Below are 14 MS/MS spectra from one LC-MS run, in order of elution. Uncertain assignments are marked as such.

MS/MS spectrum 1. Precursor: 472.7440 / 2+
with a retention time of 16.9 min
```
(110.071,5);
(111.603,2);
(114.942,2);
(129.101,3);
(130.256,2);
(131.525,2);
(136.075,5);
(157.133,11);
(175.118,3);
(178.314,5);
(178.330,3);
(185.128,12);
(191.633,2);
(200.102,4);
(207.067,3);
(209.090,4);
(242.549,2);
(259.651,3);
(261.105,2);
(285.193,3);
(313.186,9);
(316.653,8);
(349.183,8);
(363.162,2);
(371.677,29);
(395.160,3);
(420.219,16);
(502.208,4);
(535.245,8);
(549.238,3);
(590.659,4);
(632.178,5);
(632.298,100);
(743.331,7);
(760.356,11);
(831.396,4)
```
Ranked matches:
  LAQPDASSR (prob. 0.98)
Matched peaks: a2 = 157.133; y1 = 175.118; b2 = 185.128; internal-AQ = 200.102; a3 = 285.193; b3 = 313.186; y6++ = 316.653; y3 = 349.183; y7-H2O++ = 371.677; y4 = 420.219; y5 = 535.245; y6 = 632.298; y7-NH3 = 743.331; y7 = 760.356; y8 = 831.396

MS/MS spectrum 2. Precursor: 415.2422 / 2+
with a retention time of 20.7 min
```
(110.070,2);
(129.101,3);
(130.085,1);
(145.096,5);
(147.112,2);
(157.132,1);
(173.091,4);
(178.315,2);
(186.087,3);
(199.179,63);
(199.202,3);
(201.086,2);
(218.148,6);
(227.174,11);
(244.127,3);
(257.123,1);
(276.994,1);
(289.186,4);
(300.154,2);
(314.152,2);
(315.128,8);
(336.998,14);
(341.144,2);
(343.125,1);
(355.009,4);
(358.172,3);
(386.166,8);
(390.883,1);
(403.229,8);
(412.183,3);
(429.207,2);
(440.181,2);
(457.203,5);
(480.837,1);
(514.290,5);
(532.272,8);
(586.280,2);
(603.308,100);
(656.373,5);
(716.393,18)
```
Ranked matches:
  LIAENAAK (prob. 0.99)
Matched peaks: y1-H2O = 129.101; y1-NH3 = 130.085; y1 = 147.112; internal-AE-CO = 173.091; internal-NA = 186.087; a2 = 199.179; internal-AE = 201.086; y2 = 218.148; b2 = 227.174; internal-NAA = 257.123; y3 = 289.186; internal-AEN = 315.128; internal-AENA = 386.166; y4 = 403.229; y5 = 532.272; y6-NH3 = 586.280; y6 = 603.308; y7 = 716.393

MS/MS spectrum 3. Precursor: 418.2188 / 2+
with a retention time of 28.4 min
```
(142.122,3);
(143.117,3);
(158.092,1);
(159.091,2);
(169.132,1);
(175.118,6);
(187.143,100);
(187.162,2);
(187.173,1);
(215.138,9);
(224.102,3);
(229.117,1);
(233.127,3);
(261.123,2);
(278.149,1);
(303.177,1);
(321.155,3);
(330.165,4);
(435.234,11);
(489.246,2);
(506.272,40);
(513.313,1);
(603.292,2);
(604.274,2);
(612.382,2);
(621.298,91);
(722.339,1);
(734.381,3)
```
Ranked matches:
  TIDAPYR (prob. 0.90)
Matched peaks: y1-NH3 = 158.092; y1 = 175.118; a2 = 187.143; b2 = 215.138; internal-ID = 229.117; internal-PY-CO = 233.127; internal-PY = 261.123; y2-NH3 = 321.155; b3 = 330.165; y3 = 435.234; y4-NH3 = 489.246; y4 = 506.272; y5-H2O = 603.292; y5-NH3 = 604.274; y5 = 621.298; y6 = 734.381

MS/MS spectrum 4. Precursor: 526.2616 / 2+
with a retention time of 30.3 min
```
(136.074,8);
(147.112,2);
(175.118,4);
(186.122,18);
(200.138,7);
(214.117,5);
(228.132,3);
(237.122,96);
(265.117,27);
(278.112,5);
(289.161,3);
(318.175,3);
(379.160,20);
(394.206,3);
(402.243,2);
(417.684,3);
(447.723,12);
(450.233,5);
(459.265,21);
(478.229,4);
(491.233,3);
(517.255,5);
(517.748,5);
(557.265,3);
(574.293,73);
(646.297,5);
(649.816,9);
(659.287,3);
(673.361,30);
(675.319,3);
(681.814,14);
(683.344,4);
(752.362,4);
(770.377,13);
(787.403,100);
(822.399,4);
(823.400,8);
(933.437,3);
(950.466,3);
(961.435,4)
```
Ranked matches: no reliable match

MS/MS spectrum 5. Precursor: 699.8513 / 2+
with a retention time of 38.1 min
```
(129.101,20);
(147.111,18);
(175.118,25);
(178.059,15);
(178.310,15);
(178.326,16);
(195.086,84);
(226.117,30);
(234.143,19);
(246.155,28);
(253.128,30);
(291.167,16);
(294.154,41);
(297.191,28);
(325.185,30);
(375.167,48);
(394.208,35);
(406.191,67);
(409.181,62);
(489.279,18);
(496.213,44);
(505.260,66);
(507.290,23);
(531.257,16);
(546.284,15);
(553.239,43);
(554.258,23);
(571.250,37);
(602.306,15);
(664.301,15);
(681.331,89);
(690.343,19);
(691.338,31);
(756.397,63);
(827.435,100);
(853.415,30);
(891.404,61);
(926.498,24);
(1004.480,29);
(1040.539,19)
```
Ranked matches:
  EASANVAGGLAPDAR (prob. 0.90)
Matched peaks: y1 = 175.118; y2 = 246.155; b6-H2O = 554.258; parent-NH3++ = 691.338; y8 = 756.397; y9 = 827.435; y10 = 926.498; y11 = 1040.539

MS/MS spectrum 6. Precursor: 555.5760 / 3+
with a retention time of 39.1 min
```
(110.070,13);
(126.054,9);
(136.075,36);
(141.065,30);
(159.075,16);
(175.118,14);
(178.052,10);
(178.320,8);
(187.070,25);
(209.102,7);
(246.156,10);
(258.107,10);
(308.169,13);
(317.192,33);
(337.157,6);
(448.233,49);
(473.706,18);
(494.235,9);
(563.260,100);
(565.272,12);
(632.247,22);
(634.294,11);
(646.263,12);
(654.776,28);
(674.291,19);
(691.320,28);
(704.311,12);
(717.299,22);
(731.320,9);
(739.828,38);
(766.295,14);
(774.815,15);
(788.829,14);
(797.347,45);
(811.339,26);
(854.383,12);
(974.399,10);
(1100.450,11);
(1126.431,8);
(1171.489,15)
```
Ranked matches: none found

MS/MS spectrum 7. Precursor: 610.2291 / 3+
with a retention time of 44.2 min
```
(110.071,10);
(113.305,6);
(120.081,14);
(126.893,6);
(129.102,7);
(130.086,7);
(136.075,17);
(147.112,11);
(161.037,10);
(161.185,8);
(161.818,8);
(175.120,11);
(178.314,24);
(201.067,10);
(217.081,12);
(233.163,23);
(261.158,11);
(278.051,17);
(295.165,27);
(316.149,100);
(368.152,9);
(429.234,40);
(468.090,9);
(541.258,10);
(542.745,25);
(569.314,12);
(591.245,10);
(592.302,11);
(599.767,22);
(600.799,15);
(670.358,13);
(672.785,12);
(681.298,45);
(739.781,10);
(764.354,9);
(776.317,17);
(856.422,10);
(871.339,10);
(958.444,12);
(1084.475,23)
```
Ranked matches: no reliable match

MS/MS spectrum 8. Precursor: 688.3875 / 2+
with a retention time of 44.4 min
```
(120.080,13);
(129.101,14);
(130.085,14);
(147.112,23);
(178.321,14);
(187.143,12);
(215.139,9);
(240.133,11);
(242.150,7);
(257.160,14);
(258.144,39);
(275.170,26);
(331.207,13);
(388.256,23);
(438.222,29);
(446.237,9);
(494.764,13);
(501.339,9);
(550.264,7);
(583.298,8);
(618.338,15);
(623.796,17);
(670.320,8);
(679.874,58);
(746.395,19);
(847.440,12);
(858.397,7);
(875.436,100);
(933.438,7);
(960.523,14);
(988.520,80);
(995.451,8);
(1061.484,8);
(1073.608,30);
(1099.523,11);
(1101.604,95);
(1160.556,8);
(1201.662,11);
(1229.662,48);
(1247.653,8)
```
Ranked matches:
  RINYAQEILQK (prob. 0.98)
Matched peaks: y1-H2O = 129.101; y1-NH3 = 130.085; y1 = 147.112; internal-LQ = 242.150; y2-H2O = 257.160; y2-NH3 = 258.144; y2 = 275.170; y3 = 388.256; b7++ = 438.222; b8++ = 494.764; y4 = 501.339; b5 = 618.338; parent-NH3++ = 679.874; b6 = 746.395; a7 = 847.440; b7 = 875.436; a8 = 960.523; b8 = 988.520; a9 = 1073.608; b9 = 1101.604; y10-H2O = 1201.662; b10 = 1229.662

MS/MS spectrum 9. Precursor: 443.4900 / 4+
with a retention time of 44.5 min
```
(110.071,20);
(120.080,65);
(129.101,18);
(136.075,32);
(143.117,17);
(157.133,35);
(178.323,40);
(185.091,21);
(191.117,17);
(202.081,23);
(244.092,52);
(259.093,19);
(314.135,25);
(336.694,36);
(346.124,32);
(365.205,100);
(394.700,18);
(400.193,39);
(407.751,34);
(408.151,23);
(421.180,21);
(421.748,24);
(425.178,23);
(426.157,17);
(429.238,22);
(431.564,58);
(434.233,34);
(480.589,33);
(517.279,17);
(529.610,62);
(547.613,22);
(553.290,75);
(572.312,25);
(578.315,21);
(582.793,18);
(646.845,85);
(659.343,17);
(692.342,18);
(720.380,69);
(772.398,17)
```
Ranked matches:
  LAFFHLRENPARDGK (prob. 0.35)
Matched peaks: imm H = 110.071; imm F = 120.080; y1-H2O = 129.101; a2 = 157.133; internal-EN = 244.092; b6++ = 365.205; internal-REN = 400.193; y11+++ = 431.564; y12+++ = 480.589; y13+++ = 529.610; y14+++ = 553.290; y10++ = 578.315; y11++ = 646.845; y12++ = 720.380

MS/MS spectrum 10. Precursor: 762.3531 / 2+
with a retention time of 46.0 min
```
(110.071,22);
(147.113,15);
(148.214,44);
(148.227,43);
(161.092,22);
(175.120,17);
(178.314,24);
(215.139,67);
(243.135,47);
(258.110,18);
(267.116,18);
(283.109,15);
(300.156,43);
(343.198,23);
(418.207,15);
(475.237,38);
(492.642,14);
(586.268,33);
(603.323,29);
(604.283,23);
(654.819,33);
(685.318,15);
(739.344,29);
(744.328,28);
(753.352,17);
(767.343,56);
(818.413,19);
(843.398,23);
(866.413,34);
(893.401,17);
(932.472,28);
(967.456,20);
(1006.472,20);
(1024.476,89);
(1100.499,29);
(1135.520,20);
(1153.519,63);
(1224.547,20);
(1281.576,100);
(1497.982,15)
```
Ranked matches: no reliable match

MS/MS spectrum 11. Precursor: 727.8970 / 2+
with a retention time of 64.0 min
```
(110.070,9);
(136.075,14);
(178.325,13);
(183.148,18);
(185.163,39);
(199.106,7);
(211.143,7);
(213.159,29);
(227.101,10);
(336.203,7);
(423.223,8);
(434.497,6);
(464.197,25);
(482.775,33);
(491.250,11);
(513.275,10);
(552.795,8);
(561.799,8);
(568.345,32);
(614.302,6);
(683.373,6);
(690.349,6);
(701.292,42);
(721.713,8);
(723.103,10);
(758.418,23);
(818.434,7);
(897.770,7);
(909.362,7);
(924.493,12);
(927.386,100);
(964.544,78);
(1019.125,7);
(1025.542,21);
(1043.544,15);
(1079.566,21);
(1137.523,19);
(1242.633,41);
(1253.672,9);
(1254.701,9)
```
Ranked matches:
  VLYDPALDPNPIK (prob. 0.90)
Matched peaks: imm Y = 136.075; internal-PI-CO = 183.148; a2 = 185.163; internal-PI = 211.143; b2 = 213.159; y9++ = 482.775; b4 = 491.250; y5 = 568.345; y6 = 683.373; y9 = 964.544; y10 = 1079.566; y11 = 1242.633
Apparently also in the isolation window: VVHPPIDPSTPIPEPC(+125.05)DGGK [z=3] - b3 = 336.203; y6 = 701.292; b7 = 758.418; y8 = 927.386; b10 = 1043.544; y10 = 1137.523

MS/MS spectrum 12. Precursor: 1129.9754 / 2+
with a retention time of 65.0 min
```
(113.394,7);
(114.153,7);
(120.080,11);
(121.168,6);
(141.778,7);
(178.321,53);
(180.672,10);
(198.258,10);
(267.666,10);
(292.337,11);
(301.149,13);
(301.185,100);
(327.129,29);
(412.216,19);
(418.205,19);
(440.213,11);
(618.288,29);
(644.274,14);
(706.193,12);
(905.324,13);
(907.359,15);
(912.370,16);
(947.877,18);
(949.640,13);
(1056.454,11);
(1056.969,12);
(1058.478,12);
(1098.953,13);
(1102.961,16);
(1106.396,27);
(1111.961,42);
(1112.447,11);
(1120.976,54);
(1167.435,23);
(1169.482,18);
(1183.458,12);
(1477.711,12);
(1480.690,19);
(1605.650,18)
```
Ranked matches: no confident match

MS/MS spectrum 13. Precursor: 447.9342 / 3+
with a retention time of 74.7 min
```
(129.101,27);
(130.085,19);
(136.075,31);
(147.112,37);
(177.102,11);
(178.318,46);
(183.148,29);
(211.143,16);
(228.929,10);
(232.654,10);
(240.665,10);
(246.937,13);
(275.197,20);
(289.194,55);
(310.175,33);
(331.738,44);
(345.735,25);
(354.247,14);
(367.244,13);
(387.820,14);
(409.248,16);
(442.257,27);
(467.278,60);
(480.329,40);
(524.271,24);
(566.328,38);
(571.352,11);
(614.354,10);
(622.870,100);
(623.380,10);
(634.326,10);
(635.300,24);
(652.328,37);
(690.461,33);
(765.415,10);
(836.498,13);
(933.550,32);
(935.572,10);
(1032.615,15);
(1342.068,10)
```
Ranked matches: no peptide assigned

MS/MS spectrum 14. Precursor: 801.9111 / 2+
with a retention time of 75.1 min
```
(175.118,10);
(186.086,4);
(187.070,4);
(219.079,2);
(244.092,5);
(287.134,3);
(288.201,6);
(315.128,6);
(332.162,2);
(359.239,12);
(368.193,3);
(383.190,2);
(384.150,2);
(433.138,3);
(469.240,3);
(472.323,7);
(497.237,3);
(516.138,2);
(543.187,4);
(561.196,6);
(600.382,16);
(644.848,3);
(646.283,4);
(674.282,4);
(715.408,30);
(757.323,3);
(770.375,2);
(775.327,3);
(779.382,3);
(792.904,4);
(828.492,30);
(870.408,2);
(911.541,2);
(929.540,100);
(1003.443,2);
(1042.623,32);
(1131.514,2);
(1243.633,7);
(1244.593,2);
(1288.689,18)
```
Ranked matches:
  SDC(+125.05)KEITTQIALR (prob. 0.70)
Matched peaks: y1 = 175.118; y2 = 288.201; y3 = 359.239; y4 = 472.323; y5 = 600.382; parent-H2O++ = 792.904; b8 = 1003.443; b9 = 1131.514; b10 = 1244.593

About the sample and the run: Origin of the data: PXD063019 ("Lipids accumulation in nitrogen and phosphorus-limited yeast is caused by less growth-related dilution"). Organisms in this study: Yarrowia lipolytica and Rhodotorula toruloides. Protease for the digest: trypsin. Fragmentation used: HCD.